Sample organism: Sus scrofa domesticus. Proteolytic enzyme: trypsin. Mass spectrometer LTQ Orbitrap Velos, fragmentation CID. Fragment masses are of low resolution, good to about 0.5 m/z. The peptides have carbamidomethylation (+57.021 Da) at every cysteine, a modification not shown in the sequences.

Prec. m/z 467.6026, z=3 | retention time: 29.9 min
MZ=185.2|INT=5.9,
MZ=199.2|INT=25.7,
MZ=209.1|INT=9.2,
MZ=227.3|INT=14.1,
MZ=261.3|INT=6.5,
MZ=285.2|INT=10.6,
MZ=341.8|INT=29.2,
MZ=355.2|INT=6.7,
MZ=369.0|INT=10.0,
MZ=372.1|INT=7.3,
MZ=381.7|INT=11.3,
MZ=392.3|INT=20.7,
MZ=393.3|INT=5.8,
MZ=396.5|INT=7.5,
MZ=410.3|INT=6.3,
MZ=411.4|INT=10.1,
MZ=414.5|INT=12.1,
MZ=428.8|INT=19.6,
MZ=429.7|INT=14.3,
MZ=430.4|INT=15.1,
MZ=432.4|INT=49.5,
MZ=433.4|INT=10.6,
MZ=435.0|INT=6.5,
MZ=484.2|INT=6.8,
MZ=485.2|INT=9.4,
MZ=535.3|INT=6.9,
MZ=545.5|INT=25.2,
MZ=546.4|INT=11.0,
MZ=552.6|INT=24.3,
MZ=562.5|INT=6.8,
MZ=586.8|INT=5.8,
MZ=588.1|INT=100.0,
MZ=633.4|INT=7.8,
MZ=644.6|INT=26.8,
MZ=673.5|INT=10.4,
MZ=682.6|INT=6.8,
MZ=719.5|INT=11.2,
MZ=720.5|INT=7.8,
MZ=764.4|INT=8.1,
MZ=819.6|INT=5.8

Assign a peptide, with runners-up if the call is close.
ILAHFHHIGSIR
Conf.: very strong

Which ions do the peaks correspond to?
a2 = 199.2, b2 = 227.3, y6^2+ = 341.8, y9^3+ = 369.0, y10^3+ = 392.3, y7^2+ = 410.3, b7^2+ = 428.8, y4 = 432.4, y4 M+1 = 433.4, y8^2+ = 484.2, y5 = 545.5, y5 M+1 = 546.4, y9^2+ = 552.6, y10^2+ = 588.1, y11^2+ = 644.6, y6 = 682.6, b6 = 719.5, y7 = 819.6